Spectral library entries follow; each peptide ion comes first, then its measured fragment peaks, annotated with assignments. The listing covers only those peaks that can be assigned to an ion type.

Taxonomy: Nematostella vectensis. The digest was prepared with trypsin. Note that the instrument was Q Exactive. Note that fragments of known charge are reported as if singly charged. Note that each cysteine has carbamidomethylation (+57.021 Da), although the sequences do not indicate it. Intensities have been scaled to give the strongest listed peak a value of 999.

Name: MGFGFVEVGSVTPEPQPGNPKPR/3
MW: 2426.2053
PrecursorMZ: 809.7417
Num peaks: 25
175.12 92 y1
189.07 88 b2
199.11 52 internal TP
201.12 50 internal VT
205.10 39 internal GF
226.12 238 internal PQ
227.10 44 internal PE
229.12 53 internal VE
272.17 45 y2
336.14 47 b3
393.16 35 b4
497.32 139 y4
608.82 180 y11 2+
621.28 38 b6-H2O
639.30 35 b6
765.44 867 y7
830.44 42 y16 2+
885.95 34 y17-H2O 2+
990.55 999 y9
1046.53 159 y20 2+
1216.65 728 y11
1317.69 441 y12
1560.82 348 y15
1788.92 305 y17
1887.98 300 y18
Match probability: 0.99